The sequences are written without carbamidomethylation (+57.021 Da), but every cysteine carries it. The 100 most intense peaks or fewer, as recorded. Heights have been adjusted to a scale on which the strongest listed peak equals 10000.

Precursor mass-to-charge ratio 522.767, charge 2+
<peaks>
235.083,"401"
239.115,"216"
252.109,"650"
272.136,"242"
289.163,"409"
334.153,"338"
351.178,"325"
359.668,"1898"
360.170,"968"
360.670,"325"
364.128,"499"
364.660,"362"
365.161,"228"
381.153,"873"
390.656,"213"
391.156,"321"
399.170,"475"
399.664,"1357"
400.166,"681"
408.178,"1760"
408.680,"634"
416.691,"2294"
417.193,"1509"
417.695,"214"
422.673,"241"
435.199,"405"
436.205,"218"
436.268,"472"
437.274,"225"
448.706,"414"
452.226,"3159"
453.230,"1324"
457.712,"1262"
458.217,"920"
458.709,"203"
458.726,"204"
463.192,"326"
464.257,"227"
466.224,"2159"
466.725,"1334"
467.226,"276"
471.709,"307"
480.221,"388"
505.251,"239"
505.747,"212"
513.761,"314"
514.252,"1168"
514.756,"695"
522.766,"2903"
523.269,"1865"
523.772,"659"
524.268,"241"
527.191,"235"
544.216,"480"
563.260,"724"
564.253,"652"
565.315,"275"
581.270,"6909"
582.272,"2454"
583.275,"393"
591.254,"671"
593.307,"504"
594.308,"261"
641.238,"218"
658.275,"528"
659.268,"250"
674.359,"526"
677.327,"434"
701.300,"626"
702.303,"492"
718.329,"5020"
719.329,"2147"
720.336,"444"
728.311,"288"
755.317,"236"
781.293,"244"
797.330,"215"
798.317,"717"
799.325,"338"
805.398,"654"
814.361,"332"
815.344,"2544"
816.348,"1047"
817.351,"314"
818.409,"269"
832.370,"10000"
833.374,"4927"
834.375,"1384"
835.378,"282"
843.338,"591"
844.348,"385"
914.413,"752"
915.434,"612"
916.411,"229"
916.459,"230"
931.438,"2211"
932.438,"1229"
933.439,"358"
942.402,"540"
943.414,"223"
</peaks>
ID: IVNHEYNR
Assignment confidence: 0.99
PTMs: none
Calculated monoisotopic mass: 1043.5148 Da
Intensity explained: 82%
Bond coverage: 6 of 7
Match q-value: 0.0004
Neutral mass: 1043.519 Da
Residues whose order the peaks leave open: N7-R8
Fragment matches: 252.11: NH internal | 272.14: y2-NH3 | 289.16: y2 | 351.18: VNH internal | 359.67: y5++ | 360.17: y5++ isotope | 360.67: y5++ 2nd isotope | 381.15: NHE internal | 408.18: y6-NH3++ | 408.68: y6-NH3++ isotope | 416.69: y6++ | 417.19: y6++ isotope | 417.70: y6++ 2nd isotope | 435.20: y3-NH3 | 436.21: y3-NH3 isotope | 436.27: a4 | 437.27: a4 isotope | 452.23: y3 | 453.23: y3 isotope | 457.71: y7-NH3++ | 458.22: y7-NH3++ isotope | 464.26: b4 | 466.22: y7++ | 466.73: y7++ isotope | 467.23: y7++ 2nd isotope | 480.22: VNHE internal | 513.76: precursor-H2O++ | 514.25: precursor-NH3++ | 514.76: precursor-NH3++ isotope | 522.77: precursor++ | 523.27: precursor++ isotope | 523.77: precursor++ 2nd isotope | 544.22: NHEY internal | 563.26: y4-H2O | 565.32: a5 | 581.27: y4 | 582.27: y4 isotope | 583.28: y4 2nd isotope | 593.31: b5 | 594.31: b5 isotope | 701.30: y5-NH3 | 702.30: y5-NH3 isotope | 718.33: y5 | 719.33: y5 isotope | 720.34: y5 2nd isotope | 814.36: y6-H2O | 815.34: y6-NH3 | 816.35: y6-NH3 isotope | 817.35: y6-NH3 2nd isotope | 832.37: y6 | 833.37: y6 isotope | 834.38: y6 2nd isotope | 835.38: y6 3rd isotope | 914.41: y7-NH3 | 931.44: y7 | 932.44: y7 isotope | 933.44: y7 2nd isotope

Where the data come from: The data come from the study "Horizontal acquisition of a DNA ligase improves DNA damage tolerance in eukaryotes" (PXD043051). Sample origin: Adineta vaga. The sample was digested using trypsin. The mass spectrometer was timsTOF Pro.